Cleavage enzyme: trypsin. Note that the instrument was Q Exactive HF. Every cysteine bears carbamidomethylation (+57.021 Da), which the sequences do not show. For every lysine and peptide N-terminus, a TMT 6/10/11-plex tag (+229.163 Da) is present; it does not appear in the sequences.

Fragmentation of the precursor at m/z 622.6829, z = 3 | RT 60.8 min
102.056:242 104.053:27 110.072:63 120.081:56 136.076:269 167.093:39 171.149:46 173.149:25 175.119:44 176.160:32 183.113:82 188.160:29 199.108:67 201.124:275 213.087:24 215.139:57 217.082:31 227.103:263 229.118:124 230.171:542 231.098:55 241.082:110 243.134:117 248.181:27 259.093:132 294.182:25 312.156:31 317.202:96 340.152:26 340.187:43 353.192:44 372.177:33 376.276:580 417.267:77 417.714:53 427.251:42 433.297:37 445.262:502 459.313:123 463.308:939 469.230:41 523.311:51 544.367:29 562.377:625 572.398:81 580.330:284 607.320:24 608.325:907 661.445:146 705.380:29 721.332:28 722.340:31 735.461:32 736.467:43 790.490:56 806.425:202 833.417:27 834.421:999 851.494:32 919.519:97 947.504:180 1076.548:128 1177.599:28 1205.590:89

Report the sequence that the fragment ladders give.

Precursor m/z 622.6829 at 3+ works out to 1865.027 Da neutral mass.

y ions in order from the C-terminus, measured from water plus a proton (19.018):
y1 376.276: +357.258 = K(+229.16)
y2 463.308: +87.032 = S
y3 562.377: +99.069 = V
y4 661.445: +99.068 = V
y5 790.490: +129.045 = E
From the last y ion to the whole peptide (MH+): 1075.54 = residues not identified by this step

With a proton (1.007) as the starting point, the b ladder from the N-terminus reads:
b1 317.202: +316.195 = S with the terminal +229.16
b2 445.262: +128.060 = Q
b3 608.325: +163.063 = Y
b4 705.380: +97.055 = P
b5 834.421: +129.041 = E
b6 947.504: +113.083 = L/I
b7 1076.548: +129.044 = E
b8 1205.590: +129.042 = E

The sequence assigned to this spectrum is SQYPEIEEVVSK, and its computed mass is 1865.019 Da. Telling L from I takes more than these masses.

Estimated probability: 99%
Matched peaks:
* 102.056 = immonium E
* 136.076 = immonium Y
* 199.108 = int(PE-28)
* 201.124 = int(EV-28)
* 215.139 = int(EI-28)
* 227.103 = int(PE)
* 229.118 = int(EV)
* 230.171 = whole tag
* 231.098 = int(EE-28)
* 241.082 = int(EE-18)
* 243.134 = int(EI)
* 259.093 = int(EE)
* 317.202 = b1
* 340.187 = int(PEI)
* 372.177 = int(EIE)
* 376.276 = y1
* 417.267 = a2
* 427.251 = b2-18
* 445.262 = b2
* 463.308 = y2
* 469.230 = int(PEIE)
* 544.367 = y3-18
* 562.377 = y3
* 580.330 = a3
* 608.325 = b3
* 661.445 = y4
* 705.380 = b4
* 790.490 = y5
* 806.425 = a5
* 834.421 = b5
* 947.504 = b6
* 1076.548 = b7
* 1177.599 = a8
* 1205.590 = b8